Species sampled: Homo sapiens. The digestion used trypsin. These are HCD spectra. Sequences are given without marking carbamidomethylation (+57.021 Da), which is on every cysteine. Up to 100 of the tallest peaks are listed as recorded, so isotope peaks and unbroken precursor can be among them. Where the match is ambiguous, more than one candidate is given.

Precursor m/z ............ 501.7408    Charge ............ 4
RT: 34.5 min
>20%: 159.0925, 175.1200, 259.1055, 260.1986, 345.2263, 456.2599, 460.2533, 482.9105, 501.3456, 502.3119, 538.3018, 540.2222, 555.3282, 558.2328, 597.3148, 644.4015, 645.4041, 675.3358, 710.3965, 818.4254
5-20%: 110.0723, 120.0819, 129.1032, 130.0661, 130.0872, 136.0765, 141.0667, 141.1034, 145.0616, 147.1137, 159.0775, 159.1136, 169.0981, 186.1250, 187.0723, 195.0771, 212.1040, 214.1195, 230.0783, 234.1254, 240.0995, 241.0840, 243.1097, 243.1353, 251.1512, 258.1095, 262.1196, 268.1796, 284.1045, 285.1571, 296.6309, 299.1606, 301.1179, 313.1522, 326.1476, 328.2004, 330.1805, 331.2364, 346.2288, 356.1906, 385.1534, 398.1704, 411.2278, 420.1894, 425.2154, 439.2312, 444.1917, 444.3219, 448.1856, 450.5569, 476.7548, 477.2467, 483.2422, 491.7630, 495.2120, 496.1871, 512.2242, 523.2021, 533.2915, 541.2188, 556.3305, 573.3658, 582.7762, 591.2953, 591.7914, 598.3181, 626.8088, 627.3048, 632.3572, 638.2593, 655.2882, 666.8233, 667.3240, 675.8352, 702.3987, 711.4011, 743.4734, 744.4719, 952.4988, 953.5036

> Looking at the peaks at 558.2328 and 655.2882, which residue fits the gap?
For a gap of 97.0554, the match is proline (P), with residue mass 97.0528.

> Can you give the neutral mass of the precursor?
2002.934 Da; that is (m/z − 1.00728) times 4.

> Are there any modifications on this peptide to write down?
No modifications to list.

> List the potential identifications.
1) QEWNPPANDNQLHDGLR (0.99)

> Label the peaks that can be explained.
[(110.0723, "immonium H"), (159.0925, "immonium W"), (175.1200, "y1+"), (240.0995, "b2-H2O+"), (241.0840, "b2-NH3+"), (258.1095, "b2+"), (299.1606, "y5++"), (301.1179, "internal AND"), (328.2004, "y3-NH3+"), (345.2263, "y3+"), (346.2288, "y3+ 13C"), (398.1704, "internal PAND"), (444.1917, "b3+"), (450.5569, "y12+++"), (460.2533, "y4+"), (476.7548, "y8++"), (482.9105, "y13+++"), (483.2422, "y13+++ 13C"), (540.2222, "b4-H2O+"), (558.2328, "b4+"), (582.7762, "y10-NH3++"), (591.2953, "y10++"), (591.7914, "y10++ 13C"), (597.3148, "y5+"), (598.3181, "y5+ 13C"), (626.8088, "y11++"), (627.3048, "y11++ 13C"), (638.2593, "b5-NH3+"), (655.2882, "b5+"), (666.8233, "y12-NH3++"), (667.3240, "y12-NH3++ 13C"), (675.3358, "y12++"), (675.8352, "y12++ 13C"), (710.3965, "y6+"), (711.4011, "y6+ 13C"), (952.4988, "y8+"), (953.5036, "y8+ 13C")]